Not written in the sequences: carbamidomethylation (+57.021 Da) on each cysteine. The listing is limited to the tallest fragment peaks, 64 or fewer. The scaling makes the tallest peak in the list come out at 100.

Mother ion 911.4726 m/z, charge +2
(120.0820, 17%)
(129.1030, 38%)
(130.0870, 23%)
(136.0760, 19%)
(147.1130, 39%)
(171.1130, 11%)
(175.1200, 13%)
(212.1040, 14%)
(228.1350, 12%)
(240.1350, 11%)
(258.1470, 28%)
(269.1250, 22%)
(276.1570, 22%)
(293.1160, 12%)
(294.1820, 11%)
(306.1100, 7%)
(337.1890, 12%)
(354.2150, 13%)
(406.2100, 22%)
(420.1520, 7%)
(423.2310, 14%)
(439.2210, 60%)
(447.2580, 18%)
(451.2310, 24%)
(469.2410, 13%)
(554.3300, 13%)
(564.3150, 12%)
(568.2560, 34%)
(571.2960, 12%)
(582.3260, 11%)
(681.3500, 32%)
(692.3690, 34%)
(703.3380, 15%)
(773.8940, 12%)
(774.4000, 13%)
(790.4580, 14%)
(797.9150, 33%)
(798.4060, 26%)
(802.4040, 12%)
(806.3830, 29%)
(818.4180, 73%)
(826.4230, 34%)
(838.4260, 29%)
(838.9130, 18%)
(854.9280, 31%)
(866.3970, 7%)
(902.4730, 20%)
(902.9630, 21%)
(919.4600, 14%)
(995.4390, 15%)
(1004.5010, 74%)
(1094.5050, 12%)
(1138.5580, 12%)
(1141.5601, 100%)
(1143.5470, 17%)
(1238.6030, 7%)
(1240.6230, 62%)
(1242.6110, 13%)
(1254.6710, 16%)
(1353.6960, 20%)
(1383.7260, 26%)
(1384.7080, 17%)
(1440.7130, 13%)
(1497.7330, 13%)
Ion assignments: y8 at 1141.5601, y7 at 1004.5010, y6 at 818.4180, y9 at 1240.6230, y3 at 439.2210, y1 at 147.1130, y1-H2O at 129.1030, b13²⁺ at 692.3690, y14²⁺ at 826.4230, y4 at 568.2560, y13²⁺ at 797.9150, y5 at 681.3500, y15²⁺ at 854.9280, b15²⁺ at 838.4260, y2-H2O at 258.1470, b13 at 1383.7260, b6-H2O at 451.2310, y1-NH3 at 130.0870, y2 at 276.1570, int(GGPG) at 269.1250, prec-NH3²⁺ at 902.9630, prec-H2O²⁺ at 902.4730, y10 at 1353.6960, imm. Y at 136.0760, b12 at 1254.6710, int(GGP) at 212.1040, y12 at 1497.7330, b6 at 469.2410, a7 at 554.3300, b14²⁺ iso1 at 774.4000, y11 at 1440.7130, b11²⁺ at 571.2960, b7-H2O at 564.3150, int(EY) at 293.1160, b14²⁺ at 773.8940, b3 at 228.1350, b7 at 582.3260, b2 at 171.1130
Best hit: LGGPGSIVHWHLEYEK (confidence 99%)
Modified residues: none
Chemical formula: C85H124N22O23
Calculated monoisotopic mass: 1820.9210 Da
Error: +5.3 ppm
Backbone bonds with an ion: 15 of 15
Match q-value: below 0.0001
Order not fixed by the main ion series: none

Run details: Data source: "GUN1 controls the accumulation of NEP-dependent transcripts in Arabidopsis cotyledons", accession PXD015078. Sample from Arabidopsis thaliana. Sample conditions: strain: Col-0; genotype: wild type; material: seedlings (cotyledons); treatment: lincomycin; time: 6 days after sowing; extract: soluble protein fraction. Proteolysis was carried out with trypsin. Instrument: Q Exactive.